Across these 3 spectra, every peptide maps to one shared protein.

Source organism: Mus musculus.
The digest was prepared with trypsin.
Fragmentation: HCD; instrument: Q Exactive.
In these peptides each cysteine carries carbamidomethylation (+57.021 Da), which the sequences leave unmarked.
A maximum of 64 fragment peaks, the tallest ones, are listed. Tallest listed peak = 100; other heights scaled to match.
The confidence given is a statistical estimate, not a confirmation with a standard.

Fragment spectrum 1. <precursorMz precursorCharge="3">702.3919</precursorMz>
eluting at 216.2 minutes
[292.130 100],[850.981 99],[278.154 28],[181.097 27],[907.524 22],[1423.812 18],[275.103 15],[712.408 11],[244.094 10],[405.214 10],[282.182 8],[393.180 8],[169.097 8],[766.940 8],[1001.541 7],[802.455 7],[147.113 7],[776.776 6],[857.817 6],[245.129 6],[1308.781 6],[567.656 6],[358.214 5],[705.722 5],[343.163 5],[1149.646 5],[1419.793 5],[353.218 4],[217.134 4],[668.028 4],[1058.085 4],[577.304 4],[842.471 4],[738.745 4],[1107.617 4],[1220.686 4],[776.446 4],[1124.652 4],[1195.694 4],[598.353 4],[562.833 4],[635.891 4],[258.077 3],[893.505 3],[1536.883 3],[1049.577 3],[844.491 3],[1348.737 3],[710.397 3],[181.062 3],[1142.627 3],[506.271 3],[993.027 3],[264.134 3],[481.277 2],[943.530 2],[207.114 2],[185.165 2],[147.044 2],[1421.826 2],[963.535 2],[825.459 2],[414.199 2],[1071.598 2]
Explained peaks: 147.11 -> y(1) +K, 278.15 -> y(2) +M, 393.18 -> y(3) +D, 506.27 -> y(4) +I, 577.30 -> y(5) +A, 1149.65 -> y(10), 1220.69 -> y(11) +A, 1348.74 -> y(12) +Q, 1419.79 -> y(13) +A, 710.40 -> y(13)²⁺, 766.94 -> y(14)²⁺ +L, 802.46 -> y(15)²⁺ +A, 850.98 -> y(16)²⁺ +P, 567.66 -> y(16)³⁺, 907.52 -> y(17)²⁺ +I, 292.13 -> b(2) +YQ, 405.21 -> b(3) +I, 842.47 -> y(16)-NH3²⁺, 275.10 -> b(2)-NH3, 264.13 -> a(2), 169.10 -> int. PA, 282.18 -> int. IPA, 353.22 -> int. PALA, 481.28 -> int. PALAQ
Proposed sequence: YQIPALAQAGFRVLAIDMK
ID confidence: 99%

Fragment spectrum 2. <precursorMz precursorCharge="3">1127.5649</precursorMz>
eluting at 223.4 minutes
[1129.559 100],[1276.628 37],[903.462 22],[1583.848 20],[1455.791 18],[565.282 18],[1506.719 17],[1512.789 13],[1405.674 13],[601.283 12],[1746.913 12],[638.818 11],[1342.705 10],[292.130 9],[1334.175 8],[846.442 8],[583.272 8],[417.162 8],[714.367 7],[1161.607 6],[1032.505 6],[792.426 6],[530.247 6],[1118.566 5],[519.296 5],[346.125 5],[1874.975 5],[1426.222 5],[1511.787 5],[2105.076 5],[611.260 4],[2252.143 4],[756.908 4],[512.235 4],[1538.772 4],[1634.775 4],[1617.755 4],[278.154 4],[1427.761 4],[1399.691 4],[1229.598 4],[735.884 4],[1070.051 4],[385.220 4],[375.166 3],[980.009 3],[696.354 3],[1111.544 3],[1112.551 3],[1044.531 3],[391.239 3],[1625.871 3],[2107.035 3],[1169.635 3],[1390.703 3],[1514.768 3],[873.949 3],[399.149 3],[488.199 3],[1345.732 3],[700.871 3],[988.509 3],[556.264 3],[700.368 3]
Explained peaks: 278.15 -> y(2) +MK, 391.24 -> y(3) +L, 519.30 -> y(4) +Q, 846.44 -> y(7) +PTE, 903.46 -> y(8) +G, 1032.51 -> y(9) +E, 1129.56 -> y(10) +P, 565.28 -> y(10)²⁺, 1276.63 -> y(11) +F, 638.82 -> y(11)²⁺, 1405.67 -> y(12) +E, 1506.72 -> y(13) +T, 1634.78 -> y(14) +Q, 1390.70 -> y(24)²⁺, 1426.22 -> y(25)²⁺ +A, 346.13 -> b(3) +SEE, 417.16 -> b(4) +A, 530.25 -> b(5) +L, 601.28 -> b(6) +A, 714.37 -> b(7) +L, 1342.71 -> b(12), 1455.79 -> b(13) +L, 756.91 -> b(14)²⁺ +G, 1583.85 -> b(15) +A, 792.43 -> b(15)²⁺, 1746.91 -> b(16) +Y, 1874.98 -> b(17) +Q, 988.51 -> b(18)²⁺ +T, 2105.08 -> b(19) +E, 2252.14 -> b(20) +F, 1111.54 -> y(10)-H2O, 399.15 -> b(4)-H2O, 512.24 -> b(5)-H2O, 583.27 -> b(6)-H2O, 696.35 -> b(7)-H2O, 292.13 -> int. YQ, 1112.55 -> y(10)-H2O M+1
Proposed sequence: SEEALALPRDFLLGAYQTEFPEGPTEQLMK
ID confidence: 99%

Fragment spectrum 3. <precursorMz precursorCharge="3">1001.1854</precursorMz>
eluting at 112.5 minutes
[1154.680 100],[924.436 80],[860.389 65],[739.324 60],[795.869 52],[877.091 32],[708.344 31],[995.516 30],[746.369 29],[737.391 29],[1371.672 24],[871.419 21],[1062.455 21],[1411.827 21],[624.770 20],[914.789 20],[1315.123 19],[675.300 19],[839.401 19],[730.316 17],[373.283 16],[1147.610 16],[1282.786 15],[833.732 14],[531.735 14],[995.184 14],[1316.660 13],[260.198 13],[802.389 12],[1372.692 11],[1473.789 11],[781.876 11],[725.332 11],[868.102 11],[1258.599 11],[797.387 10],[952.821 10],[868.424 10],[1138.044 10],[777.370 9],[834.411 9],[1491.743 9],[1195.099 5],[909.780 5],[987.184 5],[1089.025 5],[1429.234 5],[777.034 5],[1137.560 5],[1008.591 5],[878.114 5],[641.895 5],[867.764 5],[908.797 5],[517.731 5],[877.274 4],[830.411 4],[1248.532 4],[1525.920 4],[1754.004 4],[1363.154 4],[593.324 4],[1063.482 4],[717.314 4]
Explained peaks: 260.20 -> y(2) +IK, 373.28 -> y(3) +L, 1154.68 -> y(10), 1282.79 -> y(11) +K, 641.90 -> y(11)²⁺, 1411.83 -> y(12) +E, 1754.00 -> y(15) +TQI, 1147.61 -> y(19)²⁺, 593.32 -> b(5), 708.34 -> b(6) +D, 1062.46 -> b(9) +CGH, 531.74 -> b(9)²⁺, 1248.53 -> b(10) +W, 624.77 -> b(10)²⁺, 675.30 -> b(11)²⁺ +T, 739.32 -> b(12)²⁺ +Q, 795.87 -> b(13)²⁺ +I, 860.39 -> b(14)²⁺ +E, 924.44 -> b(15)²⁺ +K, 1137.56 -> b(19)²⁺, 1258.60 -> b(21)²⁺ +NQ, 1315.12 -> b(22)²⁺ +I, 1371.67 -> b(23)²⁺ +L, 730.32 -> b(12)-H2O²⁺, 1363.15 -> b(23)-NH3²⁺, 995.18 -> prec-H2O³⁺, 995.52 -> prec-NH3³⁺
Proposed sequence: RGHIEDCGHWTQIEKPTEVNQILIK
ID confidence: 99%

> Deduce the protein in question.
Bifunctional epoxide hydrolase 2 (Ephx2, P34914).

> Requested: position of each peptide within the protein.
SEEALALPRDFLLGAYQTEFPEGPTEQLMK (26-55), YQIPALAQAGFRVLAIDMK (274-292), RGHIEDCGHWTQIEKPTEVNQILIK (515-539).

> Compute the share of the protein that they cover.
74 out of 554 residues (13%).